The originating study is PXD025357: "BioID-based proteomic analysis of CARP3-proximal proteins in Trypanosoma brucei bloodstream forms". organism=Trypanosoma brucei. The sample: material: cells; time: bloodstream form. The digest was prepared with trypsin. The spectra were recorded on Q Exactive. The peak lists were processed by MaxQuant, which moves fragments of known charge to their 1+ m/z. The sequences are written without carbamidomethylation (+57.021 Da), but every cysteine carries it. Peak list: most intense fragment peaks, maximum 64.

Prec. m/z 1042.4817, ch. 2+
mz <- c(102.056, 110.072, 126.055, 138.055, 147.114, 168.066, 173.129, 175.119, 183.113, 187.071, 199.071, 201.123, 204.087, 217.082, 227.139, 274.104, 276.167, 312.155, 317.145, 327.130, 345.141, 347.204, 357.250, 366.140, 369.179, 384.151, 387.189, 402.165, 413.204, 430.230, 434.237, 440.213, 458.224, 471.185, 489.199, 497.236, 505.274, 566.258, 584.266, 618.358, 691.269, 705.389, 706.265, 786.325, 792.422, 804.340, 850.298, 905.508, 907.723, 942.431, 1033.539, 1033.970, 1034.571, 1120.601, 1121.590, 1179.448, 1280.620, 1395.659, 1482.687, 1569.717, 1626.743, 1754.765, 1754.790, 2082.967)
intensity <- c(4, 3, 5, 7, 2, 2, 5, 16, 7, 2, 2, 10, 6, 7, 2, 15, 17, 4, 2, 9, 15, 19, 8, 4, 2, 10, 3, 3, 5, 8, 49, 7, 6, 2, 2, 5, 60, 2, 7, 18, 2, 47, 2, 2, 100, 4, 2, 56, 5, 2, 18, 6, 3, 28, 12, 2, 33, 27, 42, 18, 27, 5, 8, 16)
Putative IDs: {"LSEGAGSSDCSQLSSLASATR": "almost certain"}
Mods: only the fixed ones
Mass error: +0.0 ppm
Intensity explained: 83%
Bond coverage: 18 of 20
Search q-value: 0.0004
Protein: Protein kinase, putative (Tb10.70.4100, Q38BR3)
Protein positions: 324-344
Order taken from the database: L1-S2, S11-Q12
Explained peaks: 102.056 -> imm. E | 173.129 -> a2 | 175.119 -> y1 | 183.113 -> b2-H2O | 187.071 -> int. EG | 199.071 -> int. SE-H2O | 201.123 -> b2 | 217.082 -> int. SE | 274.104 -> int. SEG | 276.167 -> y2 | 312.155 -> b3-H2O | 345.141 -> int. SEGA | 347.204 -> y3 | 369.179 -> b4-H2O | 387.189 -> b4 | 430.230 -> a5 | 434.237 -> y4 | 440.213 -> b5-H2O | 458.224 -> b5 | 497.236 -> b6-H2O | 505.274 -> y5 | 584.266 -> b7-H2O | 618.358 -> y6 | 705.389 -> y7 | 786.325 -> b9-H2O | 792.422 -> y8 | 804.340 -> b9 | 905.508 -> y9 | 942.431 -> y19^2 | 1033.970 -> precursor-NH3^2 | 1120.601 -> y11 | 1179.448 -> b12 | 1280.620 -> y12 | 1395.659 -> y13 | 1482.687 -> y14 | 1569.717 -> y15 | 1626.743 -> y16 | 1754.790 -> y18